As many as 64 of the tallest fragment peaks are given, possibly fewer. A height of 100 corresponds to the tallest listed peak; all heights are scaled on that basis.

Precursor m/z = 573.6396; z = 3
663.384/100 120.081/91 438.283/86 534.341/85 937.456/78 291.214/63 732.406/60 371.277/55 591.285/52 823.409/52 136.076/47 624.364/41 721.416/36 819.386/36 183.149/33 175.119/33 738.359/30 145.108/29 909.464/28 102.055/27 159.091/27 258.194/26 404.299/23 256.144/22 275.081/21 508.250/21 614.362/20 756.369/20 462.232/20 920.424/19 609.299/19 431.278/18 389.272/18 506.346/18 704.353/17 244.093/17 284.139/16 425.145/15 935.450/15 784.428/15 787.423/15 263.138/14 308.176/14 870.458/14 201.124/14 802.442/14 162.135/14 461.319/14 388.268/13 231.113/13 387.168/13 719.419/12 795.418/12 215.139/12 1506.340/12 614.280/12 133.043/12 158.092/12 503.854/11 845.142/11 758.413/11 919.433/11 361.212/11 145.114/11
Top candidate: (+144.10)-YAETFLEPWFK(+144.10)
Confidence: very strong, 99%
Modifications: an iTRAQ 4-plex tag on the N-terminus and an iTRAQ 4-plex tag on K11
Elemental formula: C80[13C]6H119N15[15N]2O20
Protein match: THUMP domain-containing protein 1 (Thumpd1, Q99J36)
Taxon: Mus musculus
Precursor neutral mass: 1717.897 Da
Order not shown by the fragments: A2-E3, L6-E7
What each peak is: 291.214 (y1), 438.283 (y2), 624.364 (y3), 721.416 (y4), 361.212 (y4(2+)), 308.176 (b1), 508.250 (b3), 609.299 (b4), 756.369 (b5), 591.285 (b4-H2O), 738.359 (b5-H2O), 102.055 (immonium E), 120.081 (immonium F), 136.076 (immonium Y), 159.091 (immonium W), 145.108 (cleaved tag)

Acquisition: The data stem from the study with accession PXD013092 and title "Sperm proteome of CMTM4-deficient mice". Origin (species): Mus musculus. Sample conditions: material: sperm; itraq mix: Cmtm4 knockout and wild type. For digestion, trypsin was used. Tandem mass spectra were obtained on Q Exactive.